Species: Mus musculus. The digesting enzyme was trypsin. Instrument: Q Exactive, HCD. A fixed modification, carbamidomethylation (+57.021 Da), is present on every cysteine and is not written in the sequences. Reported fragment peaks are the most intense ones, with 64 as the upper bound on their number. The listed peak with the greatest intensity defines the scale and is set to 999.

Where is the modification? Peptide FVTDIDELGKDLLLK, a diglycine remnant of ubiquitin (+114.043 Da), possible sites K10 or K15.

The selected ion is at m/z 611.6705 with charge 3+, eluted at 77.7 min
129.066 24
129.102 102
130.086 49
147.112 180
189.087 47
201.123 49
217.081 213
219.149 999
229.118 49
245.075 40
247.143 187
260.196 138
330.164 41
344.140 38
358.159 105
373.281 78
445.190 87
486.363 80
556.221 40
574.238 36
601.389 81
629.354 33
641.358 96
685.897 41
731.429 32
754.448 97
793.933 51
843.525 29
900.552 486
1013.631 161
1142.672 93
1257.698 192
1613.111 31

Ion evidence (y1 at 147.112, y2 at 260.196 and y5 at 601.389) fits K10, not K15. The site of modification is K10; the peptide is FVTDIDELGK[+114.0429]DLLLK.

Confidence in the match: very strong
What each peak is: {"219.149": "a2", "900.552": "y7", "217.081": "int(TD)", "1257.698": "y10", "247.143": "b2", "147.112": "y1", "1013.631": "y8", "260.196": "y2", "358.159": "int(IDE)", "129.102": "y1-18", "1142.672": "y9", "445.190": "int(TDID)", "601.389": "y5", "486.363": "y4", "373.281": "y3", "793.933": "y13(2+)", "130.086": "y1-17", "229.118": "int(DI)", "201.123": "int(VT)", "189.087": "int(TD-28)", "330.164": "int(TDI)", "685.897": "y11(2+)", "245.075": "int(DE)", "629.354": "y10(2+)", "843.525": "y6"}